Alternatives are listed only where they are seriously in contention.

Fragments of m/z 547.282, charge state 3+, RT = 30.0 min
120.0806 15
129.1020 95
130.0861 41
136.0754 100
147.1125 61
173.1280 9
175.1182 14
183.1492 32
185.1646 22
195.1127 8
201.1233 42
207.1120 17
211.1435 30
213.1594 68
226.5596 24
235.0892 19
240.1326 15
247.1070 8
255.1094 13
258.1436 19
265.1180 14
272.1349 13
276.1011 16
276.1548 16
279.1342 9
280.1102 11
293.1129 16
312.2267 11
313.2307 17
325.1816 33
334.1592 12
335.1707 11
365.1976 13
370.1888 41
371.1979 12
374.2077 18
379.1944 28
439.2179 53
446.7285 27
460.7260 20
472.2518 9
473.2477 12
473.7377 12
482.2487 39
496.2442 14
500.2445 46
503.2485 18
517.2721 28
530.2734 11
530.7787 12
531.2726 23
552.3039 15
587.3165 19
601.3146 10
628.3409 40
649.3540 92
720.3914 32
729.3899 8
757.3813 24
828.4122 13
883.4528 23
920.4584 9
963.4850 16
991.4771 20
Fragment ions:
  129.1020 y1-H2O
  130.0861 y1-NH3
  136.0754 Y immonium
  147.1125 y1
  183.1492 int. PI-CO
  211.1435 int. PI
  255.1094 b2-NH3
  258.1436 y2-H2O
  265.1180 int. EY-CO
  272.1349 b2
  276.1548 y2
  293.1129 int. EY
  325.1816 y5²⁺
  370.1888 b6-H2O²⁺
  374.2077 int. PIY
  379.1944 b6²⁺
  439.2179 y3
  460.7260 b7²⁺
  472.2518 a4
  496.2442 b8²⁺
  500.2445 b4
  503.2485 int. PIYE
  552.3039 y4
  601.3146 b10²⁺
  628.3409 b5
  649.3540 y5
  720.3914 y6
  729.3899 a6
  757.3813 b6
  883.4528 y7
  963.4850 a8
  991.4771 b8
Proposed peptide: DRVEKEYAPIYEK - almost certain, 99%
Mods: none | Chemical formula: C74H114N18O24 | Monoisotopic mass: 1638.8253 Da | Matched intensity: 64% | Backbone bonds with an ion: 10 of 12 | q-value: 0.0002

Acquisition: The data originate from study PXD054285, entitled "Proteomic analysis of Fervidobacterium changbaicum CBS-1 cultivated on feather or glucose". The sample is from Fervidobacterium changbaicum. Sample conditions: strain: CBS-1; genome: CP026721. Digestion of the proteins employed trypsin. Measurements were performed with Orbitrap Exploris 480 as the instrument.